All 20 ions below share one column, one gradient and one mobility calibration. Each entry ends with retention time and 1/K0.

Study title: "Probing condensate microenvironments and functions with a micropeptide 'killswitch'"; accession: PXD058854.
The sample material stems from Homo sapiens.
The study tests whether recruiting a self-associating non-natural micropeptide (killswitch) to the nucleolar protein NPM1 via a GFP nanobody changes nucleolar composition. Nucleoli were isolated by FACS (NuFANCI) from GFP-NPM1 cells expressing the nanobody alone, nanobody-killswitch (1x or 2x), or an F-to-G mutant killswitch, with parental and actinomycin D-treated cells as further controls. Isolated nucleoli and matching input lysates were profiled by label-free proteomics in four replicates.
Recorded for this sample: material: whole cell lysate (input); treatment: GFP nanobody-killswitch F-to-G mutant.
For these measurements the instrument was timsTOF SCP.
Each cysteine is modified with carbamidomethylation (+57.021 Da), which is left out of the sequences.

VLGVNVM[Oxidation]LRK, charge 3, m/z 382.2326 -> 1/K0 0.721, RT 28.8 min
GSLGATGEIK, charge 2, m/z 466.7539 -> 1/K0 0.819, RT 17.7 min
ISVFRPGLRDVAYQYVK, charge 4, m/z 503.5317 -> 1/K0 0.828, RT 37.6 min
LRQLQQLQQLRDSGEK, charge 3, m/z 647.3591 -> 1/K0 0.880, RT 26.3 min
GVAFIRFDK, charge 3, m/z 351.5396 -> 1/K0 0.665, RT 33.0 min
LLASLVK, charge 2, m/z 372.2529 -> 1/K0 0.726, RT 30.2 min
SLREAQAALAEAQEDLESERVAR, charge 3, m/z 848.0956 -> 1/K0 1.108, RT 42.8 min
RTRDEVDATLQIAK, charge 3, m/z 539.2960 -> 1/K0 0.827, RT 23.7 min
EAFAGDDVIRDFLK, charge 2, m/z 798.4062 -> 1/K0 1.084, RT 49.5 min
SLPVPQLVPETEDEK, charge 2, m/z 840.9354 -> 1/K0 1.089, RT 41.7 min
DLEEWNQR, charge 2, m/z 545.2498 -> 1/K0 0.866, RT 23.7 min
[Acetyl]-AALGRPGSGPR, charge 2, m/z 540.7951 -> 1/K0 0.877, RT 18.2 min
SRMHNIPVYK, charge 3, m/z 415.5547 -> 1/K0 0.776, RT 16.3 min
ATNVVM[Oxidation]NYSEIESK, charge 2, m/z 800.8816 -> 1/K0 1.049, RT 31.4 min
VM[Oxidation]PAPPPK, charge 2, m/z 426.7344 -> 1/K0 0.868, RT 12.3 min
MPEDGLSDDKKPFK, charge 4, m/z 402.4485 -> 1/K0 0.712, RT 20.4 min
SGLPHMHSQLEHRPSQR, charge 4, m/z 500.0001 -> 1/K0 0.799, RT 14.4 min
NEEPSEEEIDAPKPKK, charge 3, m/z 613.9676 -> 1/K0 0.881, RT 15.4 min
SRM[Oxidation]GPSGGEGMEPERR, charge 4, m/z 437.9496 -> 1/K0 0.765, RT 11.5 min
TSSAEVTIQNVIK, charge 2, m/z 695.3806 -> 1/K0 0.974, RT 36.0 min